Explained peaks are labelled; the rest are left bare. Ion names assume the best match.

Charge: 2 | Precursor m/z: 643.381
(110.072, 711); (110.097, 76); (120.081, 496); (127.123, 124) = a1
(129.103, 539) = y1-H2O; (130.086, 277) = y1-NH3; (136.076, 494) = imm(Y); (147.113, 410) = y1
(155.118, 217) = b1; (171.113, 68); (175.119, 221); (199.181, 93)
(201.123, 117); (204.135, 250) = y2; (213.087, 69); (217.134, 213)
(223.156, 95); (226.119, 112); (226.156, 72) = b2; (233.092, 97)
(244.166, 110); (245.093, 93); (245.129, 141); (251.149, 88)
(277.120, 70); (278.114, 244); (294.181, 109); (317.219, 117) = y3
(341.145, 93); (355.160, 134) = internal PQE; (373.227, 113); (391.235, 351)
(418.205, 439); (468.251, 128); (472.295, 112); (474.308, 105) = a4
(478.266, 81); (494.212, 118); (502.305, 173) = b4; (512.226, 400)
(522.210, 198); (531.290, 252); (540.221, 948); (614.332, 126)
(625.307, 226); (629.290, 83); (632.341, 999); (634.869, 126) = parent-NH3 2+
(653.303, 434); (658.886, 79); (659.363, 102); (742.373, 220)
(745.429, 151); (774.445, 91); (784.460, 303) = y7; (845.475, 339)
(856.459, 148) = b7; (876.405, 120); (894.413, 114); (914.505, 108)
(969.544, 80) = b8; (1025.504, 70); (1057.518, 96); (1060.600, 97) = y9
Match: (+26)-KAYLPQELLGK
Chance of being right: 50%
Close rivals: another sequence or form (prob. 50%)
Observed mass: 1284.747 Da

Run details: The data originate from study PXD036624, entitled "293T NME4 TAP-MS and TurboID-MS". Origin (species): Homo sapiens. Protein digestion was performed with trypsin. Fragment spectra were generated by HCD and measured on Q Exactive HF.